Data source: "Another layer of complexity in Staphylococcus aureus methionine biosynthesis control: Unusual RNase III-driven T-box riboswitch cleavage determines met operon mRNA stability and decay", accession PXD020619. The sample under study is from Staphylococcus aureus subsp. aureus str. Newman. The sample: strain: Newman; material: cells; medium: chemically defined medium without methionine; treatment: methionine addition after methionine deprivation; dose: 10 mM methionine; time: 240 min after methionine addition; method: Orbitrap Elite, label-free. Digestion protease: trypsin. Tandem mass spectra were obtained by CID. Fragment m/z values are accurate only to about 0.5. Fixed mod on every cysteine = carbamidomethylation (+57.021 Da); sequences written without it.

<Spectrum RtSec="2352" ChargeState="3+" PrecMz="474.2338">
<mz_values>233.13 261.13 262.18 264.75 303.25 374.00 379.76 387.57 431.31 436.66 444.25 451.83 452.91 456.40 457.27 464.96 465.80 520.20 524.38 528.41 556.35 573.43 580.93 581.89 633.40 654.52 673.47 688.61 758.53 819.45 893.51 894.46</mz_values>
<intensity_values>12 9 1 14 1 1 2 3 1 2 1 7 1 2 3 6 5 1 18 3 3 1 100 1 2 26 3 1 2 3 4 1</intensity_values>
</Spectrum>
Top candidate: IFICEDDPKQR
Est. probability: 99%
Modified residues: only the fixed ones; Error: -1.5 ppm; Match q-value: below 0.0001
Fragment annotation:
528.41 → y4
264.75 → y4++
758.53 → y6
524.38 → y8++
580.93 → y9++
654.52 → y10++
261.13 → b2
893.51 → b7
233.13 → a2
894.46 → b7 M+1